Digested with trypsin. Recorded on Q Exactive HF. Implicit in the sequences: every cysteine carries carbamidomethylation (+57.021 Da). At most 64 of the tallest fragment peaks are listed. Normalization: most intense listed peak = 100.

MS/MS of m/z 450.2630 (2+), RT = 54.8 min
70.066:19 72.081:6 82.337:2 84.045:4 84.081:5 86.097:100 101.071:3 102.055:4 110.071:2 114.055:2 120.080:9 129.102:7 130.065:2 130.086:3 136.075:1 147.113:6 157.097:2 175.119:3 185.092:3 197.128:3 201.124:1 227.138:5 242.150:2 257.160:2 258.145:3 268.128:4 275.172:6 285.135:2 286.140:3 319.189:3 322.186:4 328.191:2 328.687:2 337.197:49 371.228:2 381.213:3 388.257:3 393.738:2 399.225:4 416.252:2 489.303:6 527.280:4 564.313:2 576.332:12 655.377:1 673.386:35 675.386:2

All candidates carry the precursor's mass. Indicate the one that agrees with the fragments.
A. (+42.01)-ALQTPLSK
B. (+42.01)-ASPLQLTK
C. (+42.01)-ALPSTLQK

Option C, (+42.01)-ALPSTLQK. Series b and y, matched ions: 6 for A, 4 for B and 10 for C.

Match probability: 0.99
Matched peaks: 86.10: immonium L/I, 337.20: y6^2+, 673.39: y6, 70.07: immonium P, 576.33: y5, 129.10: y1-H2O, 147.11: y1, 489.30: y4, 275.17: y2, 227.14: b2, 84.08: immonium K-NH3, 268.13: internal-PST-H2O, 399.23: internal-LPST, 527.28: internal-PSTLQ, 84.05: immonium Q-NH3, 286.14: internal-PST, 258.15: y2-NH3, 101.07: immonium Q, 130.09: y1-NH3, 388.26: y3, 185.09: internal-PS, 371.23: y3-NH3, 157.10: internal-PS-CO, 393.74: y7^2+, 242.15: internal-LQ, 328.19: y6-H2O^2+, 257.16: y2-H2O, 114.06: b1, 328.69: y6-NH3^2+, 655.38: y6-H2O